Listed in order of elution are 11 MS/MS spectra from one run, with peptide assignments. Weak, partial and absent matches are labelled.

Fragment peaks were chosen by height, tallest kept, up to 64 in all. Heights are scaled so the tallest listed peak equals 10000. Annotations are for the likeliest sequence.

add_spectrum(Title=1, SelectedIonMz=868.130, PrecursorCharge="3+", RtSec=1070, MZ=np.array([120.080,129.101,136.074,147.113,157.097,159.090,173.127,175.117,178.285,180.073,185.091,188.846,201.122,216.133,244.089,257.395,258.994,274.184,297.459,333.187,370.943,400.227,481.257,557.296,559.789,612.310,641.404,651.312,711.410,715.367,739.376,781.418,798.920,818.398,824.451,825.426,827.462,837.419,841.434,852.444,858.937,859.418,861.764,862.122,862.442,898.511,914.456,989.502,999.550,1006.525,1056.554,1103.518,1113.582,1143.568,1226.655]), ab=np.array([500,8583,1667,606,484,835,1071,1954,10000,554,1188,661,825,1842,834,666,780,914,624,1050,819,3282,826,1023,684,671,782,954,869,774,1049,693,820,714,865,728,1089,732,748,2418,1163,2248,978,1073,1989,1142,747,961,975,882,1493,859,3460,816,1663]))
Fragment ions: 175.117 is y1 | 244.089 is b2 | 400.227 is y4 | 557.296 is y12^2 | 641.404 is y6 | 739.376 is b6 | 824.451 is a7 | 827.462 is y8 | 852.444 is b7 | 862.122 is precursor-NH3^3 | 898.511 is y9 | 989.502 is b9-NH3 | 999.550 is y10 | 1006.525 is b9 | 1056.554 is y11 | 1113.582 is y12 | 1143.568 is b11-NH3 | 1226.655 is y13
Candidate: QDPIRELPGPGSQLGGTAGEKLPAGR at M+1 90%
Mods: none | Elemental formula: C111H185N35O37 | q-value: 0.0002 | Residues the ladder does not order: Q1-D2, P3-E6, P8-G9, P10-Q13, G19-E20, K21-L22, P23-G25

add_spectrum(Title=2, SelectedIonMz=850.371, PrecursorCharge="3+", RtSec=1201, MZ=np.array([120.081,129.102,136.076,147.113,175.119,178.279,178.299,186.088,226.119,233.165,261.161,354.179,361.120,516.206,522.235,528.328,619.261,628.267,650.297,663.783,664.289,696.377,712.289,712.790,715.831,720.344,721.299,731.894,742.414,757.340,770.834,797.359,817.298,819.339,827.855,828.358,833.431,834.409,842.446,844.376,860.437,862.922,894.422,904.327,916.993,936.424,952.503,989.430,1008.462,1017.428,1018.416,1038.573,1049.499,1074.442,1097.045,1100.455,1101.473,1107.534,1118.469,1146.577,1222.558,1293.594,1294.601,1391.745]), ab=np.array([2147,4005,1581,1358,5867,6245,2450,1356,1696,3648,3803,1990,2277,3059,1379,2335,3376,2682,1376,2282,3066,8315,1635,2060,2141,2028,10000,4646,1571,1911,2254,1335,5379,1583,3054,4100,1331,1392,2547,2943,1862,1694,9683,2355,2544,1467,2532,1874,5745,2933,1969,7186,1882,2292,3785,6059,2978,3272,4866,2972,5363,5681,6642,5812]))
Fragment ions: 120.081 is Imm-F | 175.119 is y1 | 516.206 is b4 | 522.235 is y4 | 619.261 is b11-H2O^2 | 628.267 is b11^2 | 650.297 is y5 | 663.783 is b12^2 | 664.289 is b12^2 13C | 712.289 is b13-H2O^2 | 712.790 is b13-NH3^2 | 715.831 is y12^2 | 721.299 is b13^2 | 757.340 is y13-H2O^2 | 770.834 is b14^2 | 797.359 is y6 | 817.298 is b7 | 819.339 is b15-NH3^2 | 827.855 is b15^2 | 828.358 is b15^2 13C | 844.376 is precursor-NH3^3 | 894.422 is y7 | 904.327 is b8 | 1008.462 is y8 | 1017.428 is b9 | 1100.455 is b10-H2O | 1107.534 is y9 | 1118.469 is b10 | 1222.558 is y10 | 1293.594 is y11 | 1294.601 is y11 13C
Candidate: ERDDGEDSLTHADVNPFQTMDR at M+1 99%
Mods: none | Elemental formula: C103H158N32O42S | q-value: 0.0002 | Residues the ladder does not order: E1-D4, G5-D7, T19-D21

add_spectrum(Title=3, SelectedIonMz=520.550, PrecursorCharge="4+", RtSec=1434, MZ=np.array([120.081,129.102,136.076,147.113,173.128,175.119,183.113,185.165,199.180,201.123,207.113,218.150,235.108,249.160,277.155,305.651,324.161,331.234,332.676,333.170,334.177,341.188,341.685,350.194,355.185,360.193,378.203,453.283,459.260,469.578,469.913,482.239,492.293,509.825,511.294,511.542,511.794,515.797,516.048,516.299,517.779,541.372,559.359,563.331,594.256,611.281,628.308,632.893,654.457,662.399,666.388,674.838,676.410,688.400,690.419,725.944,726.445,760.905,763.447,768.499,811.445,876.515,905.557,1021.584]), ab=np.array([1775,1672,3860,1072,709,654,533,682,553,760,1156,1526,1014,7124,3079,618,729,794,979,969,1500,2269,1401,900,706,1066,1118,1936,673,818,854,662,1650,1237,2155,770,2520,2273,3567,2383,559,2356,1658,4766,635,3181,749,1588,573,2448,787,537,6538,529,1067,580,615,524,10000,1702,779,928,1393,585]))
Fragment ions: 120.081 is Imm-F | 129.102 is y1-H2O | 147.113 is y1 | 201.123 is y2-NH3 | 218.150 is y2 | 305.651 is b5-H2O^2 | 331.234 is y3 | 334.177 is internal VSF | 355.185 is b6-H2O^2 | 453.283 is y8^2 | 482.239 is b4-NH3 | 509.825 is y9^2 | 515.797 is precursor-H2O^4 | 516.048 is precursor-NH3^4 | 516.299 is precursor-NH3^4 13C | 541.372 is y5 | 559.359 is y10^2 | 611.281 is b5-NH3 | 628.308 is b5 | 632.893 is y11^2 | 654.457 is y6 | 676.410 is y12^2 | 725.944 is y13^2 | 726.445 is y13^2 13C | 768.499 is y7 | 905.557 is y8
Candidate: QQKNEVSFVIHNLPIIAK at M+1 99%
Mods: none | Elemental formula: C95H156N26O26 | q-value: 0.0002 | Residues the ladder does not order: Q1-E5, P14-I15

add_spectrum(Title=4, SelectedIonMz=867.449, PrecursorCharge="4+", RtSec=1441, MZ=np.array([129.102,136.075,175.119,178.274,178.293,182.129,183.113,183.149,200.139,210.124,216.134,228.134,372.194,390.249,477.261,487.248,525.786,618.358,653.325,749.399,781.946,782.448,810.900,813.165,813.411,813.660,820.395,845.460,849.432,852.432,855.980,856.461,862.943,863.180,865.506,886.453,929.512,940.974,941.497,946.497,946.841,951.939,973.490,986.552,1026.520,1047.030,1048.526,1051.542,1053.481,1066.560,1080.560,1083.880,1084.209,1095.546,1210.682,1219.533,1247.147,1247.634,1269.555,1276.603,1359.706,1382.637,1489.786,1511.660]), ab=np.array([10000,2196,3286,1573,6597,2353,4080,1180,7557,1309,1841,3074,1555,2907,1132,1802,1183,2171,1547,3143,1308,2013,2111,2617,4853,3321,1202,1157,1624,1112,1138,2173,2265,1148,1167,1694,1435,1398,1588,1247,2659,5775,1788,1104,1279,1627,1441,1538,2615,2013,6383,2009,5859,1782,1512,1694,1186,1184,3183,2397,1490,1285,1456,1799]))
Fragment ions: 175.119 is y1 | 216.134 is b2 | 390.249 is y3 | 487.248 is y8^2 | 618.358 is y5 | 749.399 is y6 | 781.946 is b13^2 | 782.448 is b13^2 13C | 813.165 is y27^4 | 813.411 is y27^4 13C | 813.660 is y27^4 13C2 | 886.453 is y7 | 951.939 is y16^2 | 973.490 is y8 | 1051.542 is y26^3 | 1083.880 is y27^3 | 1084.209 is y27^3 13C
Candidate: SKPLLFRPIMELHPEDTLQMDSHMLDSKR at M+2 90%
Mods: none | Elemental formula: C151H246N42O45S3 | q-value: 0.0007 | Residues the ladder does not order: S1-K2, L4-H13, P14-D21, L25-D26, S27-K28

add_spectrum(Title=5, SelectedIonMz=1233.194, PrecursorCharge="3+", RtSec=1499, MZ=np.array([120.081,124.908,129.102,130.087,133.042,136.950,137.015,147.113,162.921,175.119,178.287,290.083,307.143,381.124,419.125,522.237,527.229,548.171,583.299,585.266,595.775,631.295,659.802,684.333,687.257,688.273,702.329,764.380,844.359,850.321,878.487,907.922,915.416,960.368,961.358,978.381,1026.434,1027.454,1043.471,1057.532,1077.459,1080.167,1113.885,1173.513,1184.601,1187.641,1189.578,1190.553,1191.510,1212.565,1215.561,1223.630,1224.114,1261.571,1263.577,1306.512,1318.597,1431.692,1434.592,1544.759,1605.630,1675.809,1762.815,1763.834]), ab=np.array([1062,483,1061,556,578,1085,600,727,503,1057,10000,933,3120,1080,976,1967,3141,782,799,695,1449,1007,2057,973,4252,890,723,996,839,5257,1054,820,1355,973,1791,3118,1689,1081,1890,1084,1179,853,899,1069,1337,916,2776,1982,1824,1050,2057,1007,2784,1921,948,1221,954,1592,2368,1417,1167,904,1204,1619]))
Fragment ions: 120.081 is Imm-F | 129.102 is y1-H2O | 130.087 is y1-NH3 | 133.042 is Imm-C(cam) | 147.113 is y1 | 307.143 is y2 | 381.124 is internal YC[+57.0215]G | 419.125 is internal C[+57.0215]EE | 522.237 is b9^2 | 527.229 is y4 | 583.299 is b5 | 595.775 is b10^2 | 631.295 is b11^2 | 659.802 is b12^2 | 684.333 is b6 | 687.257 is y5 | 764.380 is b14-NH3^2 | 850.321 is y6 | 915.416 is b8 | 961.358 is y7-NH3 | 978.381 is y7 | 1026.434 is b9-NH3 | 1043.471 is b9 | 1077.459 is y8 | 1173.513 is b10-NH3 | 1190.553 is b10 | 1191.510 is y9 | 1261.571 is b11 | 1306.512 is y10 | 1318.597 is b12 | 1431.692 is b13 | 1434.592 is y12 | 1544.759 is b14 | 1605.630 is y14
Candidate: QAFHVTC[+57.0215]AQFAGLLC[+57.0215]EEEGNGADNVQYC[+57.0215]GYC[+57.0215]K at M+1 95%
Mods: carbamidomethylation on C7, carbamidomethylation on C15, carbamidomethylation on C28 and carbamidomethylation on C31 | Elemental formula: C156H230N44O53S4 | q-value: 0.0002 | Residues the ladder does not order: Q1-V5, C7-A8, C15-E18, G19-N20, G21-A22, G29-Y30

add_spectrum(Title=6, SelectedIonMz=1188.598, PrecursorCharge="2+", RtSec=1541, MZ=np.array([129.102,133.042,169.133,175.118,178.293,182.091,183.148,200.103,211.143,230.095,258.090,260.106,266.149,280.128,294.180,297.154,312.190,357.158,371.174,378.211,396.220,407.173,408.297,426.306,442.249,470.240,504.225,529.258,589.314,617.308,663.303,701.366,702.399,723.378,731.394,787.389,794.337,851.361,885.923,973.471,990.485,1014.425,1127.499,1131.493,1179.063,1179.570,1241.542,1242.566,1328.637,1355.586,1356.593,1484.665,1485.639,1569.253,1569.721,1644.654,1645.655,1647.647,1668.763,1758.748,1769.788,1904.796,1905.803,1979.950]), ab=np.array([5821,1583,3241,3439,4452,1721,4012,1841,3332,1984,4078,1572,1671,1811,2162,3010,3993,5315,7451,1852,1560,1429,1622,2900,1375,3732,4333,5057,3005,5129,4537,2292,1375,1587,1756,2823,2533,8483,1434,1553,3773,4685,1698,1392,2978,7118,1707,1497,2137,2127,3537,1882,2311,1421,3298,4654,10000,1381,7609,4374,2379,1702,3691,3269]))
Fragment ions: 175.118 is y1 | 182.091 is b2-H2O | 200.103 is b2 | 280.128 is b3-NH3 | 294.180 is internal PVP | 297.154 is b3 | 312.190 is internal PIT | 378.211 is b4-H2O | 396.220 is b4 | 723.378 is y6 | 990.485 is y17^2 | 1179.063 is precursor-H2O^2 | 1179.570 is precursor-NH3^2 | 1328.637 is y11 | 1668.763 is y14 | 1979.950 is y17
Candidate: QAPVPITPENFEETVQYGTVR at M+1 85% / something else 15%
Mods: none | Elemental formula: C106H163N27O35 | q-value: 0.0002 | Residues the ladder does not order: Q1-A2, P5-T7, P8-N10, F11-V15, Q16-V20

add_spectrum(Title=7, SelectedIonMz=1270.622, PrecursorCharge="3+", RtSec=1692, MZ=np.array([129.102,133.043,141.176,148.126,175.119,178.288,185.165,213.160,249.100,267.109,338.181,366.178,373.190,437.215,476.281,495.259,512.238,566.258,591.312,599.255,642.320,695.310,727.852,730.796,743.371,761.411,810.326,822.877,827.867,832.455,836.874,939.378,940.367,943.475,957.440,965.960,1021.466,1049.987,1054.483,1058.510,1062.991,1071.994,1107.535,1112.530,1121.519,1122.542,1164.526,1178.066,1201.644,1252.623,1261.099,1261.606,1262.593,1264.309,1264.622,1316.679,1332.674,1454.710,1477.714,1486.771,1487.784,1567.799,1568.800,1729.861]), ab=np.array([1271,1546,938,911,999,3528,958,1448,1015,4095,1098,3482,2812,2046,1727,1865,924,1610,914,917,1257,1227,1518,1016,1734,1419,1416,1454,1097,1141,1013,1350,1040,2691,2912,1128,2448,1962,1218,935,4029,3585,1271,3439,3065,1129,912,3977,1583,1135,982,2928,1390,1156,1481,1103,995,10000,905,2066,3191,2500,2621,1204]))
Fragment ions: 129.102 is y1-H2O | 133.043 is Imm-C(cam) | 185.165 is a2 | 213.160 is b2 | 338.181 is internal SHL | 373.190 is b3 | 495.259 is y4 | 642.320 is y5 | 727.852 is y13^2 | 743.371 is y6 | 827.867 is b14-H2O^2 | 836.874 is b14^2 | 943.475 is y8 | 957.440 is b16^2 | 1021.466 is b17^2 | 1058.510 is y9 | 1062.991 is b18-H2O^2 | 1071.994 is b18^2 | 1112.530 is b19-H2O^2 | 1121.519 is b19^2 | 1178.066 is b20^2 | 1264.622 is precursor-NH3^3 | 1332.674 is y23^2 | 1454.710 is y13 | 1567.799 is y14 | 1568.800 is y14 13C
Candidate: IVC[+57.0215]LGEDDQDRFSHLQQTVLPEGLDSITFYNAK at M+1 90%
Mods: carbamidomethylation on C3 | Elemental formula: C167H258N44O56S | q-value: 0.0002 | Residues the ladder does not order: I1-V2, L4-D10, R11-H14, L15-Q16, P21-L24, S26-I27, Y30-K33

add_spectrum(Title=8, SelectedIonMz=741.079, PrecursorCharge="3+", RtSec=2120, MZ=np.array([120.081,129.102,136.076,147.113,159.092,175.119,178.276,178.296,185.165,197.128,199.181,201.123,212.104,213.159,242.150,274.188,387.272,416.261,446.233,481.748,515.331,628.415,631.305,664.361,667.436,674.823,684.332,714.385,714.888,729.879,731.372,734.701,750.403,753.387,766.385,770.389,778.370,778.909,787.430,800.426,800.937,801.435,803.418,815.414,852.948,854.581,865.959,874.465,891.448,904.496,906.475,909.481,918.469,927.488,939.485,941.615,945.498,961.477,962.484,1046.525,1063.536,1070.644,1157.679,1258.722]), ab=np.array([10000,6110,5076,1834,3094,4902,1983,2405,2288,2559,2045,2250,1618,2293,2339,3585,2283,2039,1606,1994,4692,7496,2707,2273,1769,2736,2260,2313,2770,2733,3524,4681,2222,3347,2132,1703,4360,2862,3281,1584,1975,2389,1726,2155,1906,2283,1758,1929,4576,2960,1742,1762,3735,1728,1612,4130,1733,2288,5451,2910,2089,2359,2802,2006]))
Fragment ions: 120.081 is Imm-F | 175.119 is y1 | 185.165 is internal LV-CO | 201.123 is internal SL | 213.159 is internal LV | 242.150 is internal LQ | 274.188 is y2 | 387.272 is y3 | 446.233 is b8^2 | 481.748 is b9^2 | 515.331 is y4 | 628.415 is y5 | 631.305 is b6 | 674.823 is b13-H2O^2 | 731.372 is b14-H2O^2 | 778.370 is b7 | 854.581 is y7 | 891.448 is b8 | 941.615 is y8 | 962.484 is b9 | 1063.536 is b10 | 1070.644 is y9 | 1157.679 is y10 | 1258.722 is y11
Candidate: MRQSGAFLATSESLILQLVR at M+1 99%
Mods: none | Elemental formula: C97H166N28O29S | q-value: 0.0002 | Residues the ladder does not order: M1-A6

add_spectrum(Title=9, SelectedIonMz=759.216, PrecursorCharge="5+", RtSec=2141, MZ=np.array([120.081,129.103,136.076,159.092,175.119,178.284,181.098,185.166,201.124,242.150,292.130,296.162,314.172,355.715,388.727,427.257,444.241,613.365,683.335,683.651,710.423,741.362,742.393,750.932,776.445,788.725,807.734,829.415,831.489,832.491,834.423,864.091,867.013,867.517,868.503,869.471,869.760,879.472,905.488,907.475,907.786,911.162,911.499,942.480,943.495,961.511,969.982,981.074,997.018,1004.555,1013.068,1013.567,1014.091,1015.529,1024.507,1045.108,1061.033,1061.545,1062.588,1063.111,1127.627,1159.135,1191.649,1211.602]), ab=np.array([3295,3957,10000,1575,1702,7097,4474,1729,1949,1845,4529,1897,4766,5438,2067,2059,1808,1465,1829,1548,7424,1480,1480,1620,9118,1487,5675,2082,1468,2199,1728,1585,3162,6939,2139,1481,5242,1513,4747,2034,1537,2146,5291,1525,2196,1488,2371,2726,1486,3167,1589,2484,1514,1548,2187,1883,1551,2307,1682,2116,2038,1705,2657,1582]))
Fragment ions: 120.081 is Imm-F | 129.103 is y1-H2O | 136.076 is Imm-Y | 242.150 is internal VAA | 292.130 is b2 | 388.727 is y8^2 | 444.241 is y9-H2O^2 | 776.445 is y8 | 905.488 is y9 | 961.511 is b8 | 1004.555 is y10
Candidate: YQPFKPLSIGGIIILKDTSEDVEELVEPVAAHGPK at M+2 60% / something else 40%

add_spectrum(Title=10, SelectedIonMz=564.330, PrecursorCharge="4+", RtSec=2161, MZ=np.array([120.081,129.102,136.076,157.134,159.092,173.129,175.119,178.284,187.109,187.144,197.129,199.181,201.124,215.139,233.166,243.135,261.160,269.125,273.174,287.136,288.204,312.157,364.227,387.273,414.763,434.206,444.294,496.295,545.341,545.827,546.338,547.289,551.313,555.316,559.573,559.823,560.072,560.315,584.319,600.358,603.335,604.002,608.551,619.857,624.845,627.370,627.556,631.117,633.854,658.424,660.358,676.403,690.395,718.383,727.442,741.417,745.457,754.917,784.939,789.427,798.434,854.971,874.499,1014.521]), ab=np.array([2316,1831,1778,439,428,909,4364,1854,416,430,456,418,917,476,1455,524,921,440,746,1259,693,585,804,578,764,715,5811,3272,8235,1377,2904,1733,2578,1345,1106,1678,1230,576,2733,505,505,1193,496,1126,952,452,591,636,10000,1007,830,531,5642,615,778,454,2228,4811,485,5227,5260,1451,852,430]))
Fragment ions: 175.119 is y1 | 187.144 is internal LT-CO | 197.129 is internal PV | 201.124 is a2 | 215.139 is internal LT | 243.135 is internal LE | 273.174 is y5^2 | 288.204 is y2 | 364.227 is y7-H2O^2 | 387.273 is y3 | 444.294 is y4 | 545.341 is y5 | 559.573 is precursor-H2O^4 | 559.823 is precursor-NH3^4 | 560.072 is precursor-NH3^4 13C | 584.319 is b10^2 | 604.002 is b16^3 | 624.845 is b11-H2O^2 | 633.854 is b11^2 | 658.424 is y6 | 690.395 is b12^2 | 727.442 is y7-H2O | 745.457 is y7 | 754.917 is b13^2 | 789.427 is b14-H2O^2 | 798.434 is b14^2 | 854.971 is b15^2 | 874.499 is y8
Candidate: VERERPVVMAVLESLTGVLR at M+1 90%
Mods: none | Elemental formula: C98H173N29O29S | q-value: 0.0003 | Residues the ladder does not order: V1-A10

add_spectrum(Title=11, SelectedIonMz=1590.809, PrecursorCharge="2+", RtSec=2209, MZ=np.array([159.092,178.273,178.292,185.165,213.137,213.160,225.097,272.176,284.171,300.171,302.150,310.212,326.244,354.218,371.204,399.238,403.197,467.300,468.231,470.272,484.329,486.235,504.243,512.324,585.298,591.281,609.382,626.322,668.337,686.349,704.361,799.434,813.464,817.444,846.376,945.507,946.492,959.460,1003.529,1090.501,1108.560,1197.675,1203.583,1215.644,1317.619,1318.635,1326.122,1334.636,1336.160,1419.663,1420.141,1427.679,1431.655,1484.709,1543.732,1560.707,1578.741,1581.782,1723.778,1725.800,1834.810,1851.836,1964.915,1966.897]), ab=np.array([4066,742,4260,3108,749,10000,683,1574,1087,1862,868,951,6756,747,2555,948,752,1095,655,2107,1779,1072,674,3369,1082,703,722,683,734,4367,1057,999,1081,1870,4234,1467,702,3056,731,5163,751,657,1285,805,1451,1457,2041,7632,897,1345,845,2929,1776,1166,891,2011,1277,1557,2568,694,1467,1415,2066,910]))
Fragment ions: 159.092 is Imm-W | 185.165 is a2 | 213.160 is b2 | 225.097 is internal SH | 272.176 is internal IW-CO | 284.171 is y2 | 300.171 is internal IW | 302.150 is internal PGF | 326.244 is b3 | 371.204 is y3 | 399.238 is internal VIW | 403.197 is internal PGFT | 470.272 is y4 | 484.329 is a4 | 504.243 is internal PGFTT | 512.324 is b4 | 585.298 is y5 | 591.281 is internal PGFTTS | 668.337 is y6-H2O | 686.349 is y6 | 813.464 is b7 | 846.376 is y7 | 959.460 is y8 | 1090.501 is y9 | 1197.675 is b11-H2O | 1203.583 is y10 | 1317.619 is y11 | 1326.122 is y23-NH3^2 | 1334.636 is y23^2 | 1427.679 is y24^2 | 1560.707 is y13 | 1581.782 is precursor-NH3^2 | 1723.778 is y14 | 1834.810 is y15-NH3 | 1851.836 is y15 | 1964.915 is y16
Candidate: LVIWPGFTTSILQYENNIMLC[+57.0215]TDVSHK at M+1 99%
Mods: carbamidomethylation on C21 | Elemental formula: C144H223N35O42S2 | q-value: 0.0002 | Residues the ladder does not order: L1-V2, P5-F7, T8-I11, E15-N16, H26-K27

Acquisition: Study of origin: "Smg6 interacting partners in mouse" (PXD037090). Species of origin: Mus musculus. The study asks how the NMD endonuclease SMG6 acts in male germ cells and whether it links to the chromatoid body and the piRNA pathway. Testis lysates from adult mice were immunoprecipitated with anti-SMG6, anti-SMG7 or rabbit IgG control, and the bound proteins were identified by mass spectrometry. Sample conditions: material: chromatoid body from testis; genotype: control (Smg6 floxed, Ngn3-Cre negative); extract: DDX4 immunoprecipitation (chromatoid body isolation). Digestion was done with trypsin. These are HCD spectra acquired on LTQ Orbitrap Elite.